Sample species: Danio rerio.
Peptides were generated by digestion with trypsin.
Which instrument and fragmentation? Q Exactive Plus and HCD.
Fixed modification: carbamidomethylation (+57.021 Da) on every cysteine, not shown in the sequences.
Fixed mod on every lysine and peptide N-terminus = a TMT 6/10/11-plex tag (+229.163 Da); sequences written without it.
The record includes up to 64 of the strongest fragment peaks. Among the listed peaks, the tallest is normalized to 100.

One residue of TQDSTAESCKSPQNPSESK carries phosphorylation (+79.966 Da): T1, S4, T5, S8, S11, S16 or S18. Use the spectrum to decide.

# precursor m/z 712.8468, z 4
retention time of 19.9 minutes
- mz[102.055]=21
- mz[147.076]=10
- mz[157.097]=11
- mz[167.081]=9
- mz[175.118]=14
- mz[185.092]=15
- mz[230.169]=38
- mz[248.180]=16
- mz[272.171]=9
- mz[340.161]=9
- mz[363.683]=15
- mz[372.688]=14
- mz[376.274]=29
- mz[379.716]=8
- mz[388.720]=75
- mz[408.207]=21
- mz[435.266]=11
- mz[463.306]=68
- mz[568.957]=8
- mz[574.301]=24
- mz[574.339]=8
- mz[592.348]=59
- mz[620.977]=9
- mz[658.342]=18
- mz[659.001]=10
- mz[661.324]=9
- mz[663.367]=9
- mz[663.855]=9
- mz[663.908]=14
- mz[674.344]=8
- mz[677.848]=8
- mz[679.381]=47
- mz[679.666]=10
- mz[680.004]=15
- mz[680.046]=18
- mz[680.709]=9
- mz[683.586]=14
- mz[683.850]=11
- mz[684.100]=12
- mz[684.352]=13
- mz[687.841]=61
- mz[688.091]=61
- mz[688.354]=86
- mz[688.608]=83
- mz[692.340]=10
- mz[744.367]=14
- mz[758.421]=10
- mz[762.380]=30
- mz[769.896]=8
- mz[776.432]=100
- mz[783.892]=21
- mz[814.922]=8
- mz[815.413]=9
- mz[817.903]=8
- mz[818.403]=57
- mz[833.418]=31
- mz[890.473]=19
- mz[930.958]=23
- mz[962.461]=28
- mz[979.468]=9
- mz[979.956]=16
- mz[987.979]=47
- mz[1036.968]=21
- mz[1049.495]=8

The signal assigned to b10^2 at 783.892 and b8 at 1049.495 is compatible with S11 and not with S8. When tested against y5^2 at 388.720, y4 at 679.381 and y5 at 776.432, the placement at S11 holds and the placement at S16 does not. When tested against b5 at 762.380, b6 at 833.418 and b7 at 962.461, the placement at S11 holds and the placement at T5 does not. The position is S11, as in TQDSTAESCKS[+79.9663]PQNPSESK.

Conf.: 99%
What each peak is: 376.27 [y1 +K], 463.31 [y2 +S], 592.35 [y3 +E], 679.38 [y4 +S], 776.43 [y5 +P], 388.72 [y5^2], 890.47 [y6 +N], 574.30 [b3 +TQD], 762.38 [b5 +ST], 833.42 [b6 +A], 962.46 [b7 +E], 1049.50 [b8 +S], 783.89 [b10^2 +CK], 1036.97 [b14^2], 574.34 [y3-H2O], 758.42 [y5-H2O], 379.72 [y5-H2O^2], 744.37 [b5-H2O], 815.41 [b6-H2O], 818.40 [b11-H3PO4^2], 930.96 [b13-H3PO4^2], 987.98 [b14-H3PO4^2], 688.35 [precursor-H3PO4^4], 157.10 [int PS-CO], 167.08 [int PS-H2O], 185.09 [int PS], 340.16 [int PQN], 102.06 [immonium E], 230.17 [cleaved tag], 688.61 [precursor-H3PO4^4 isotope]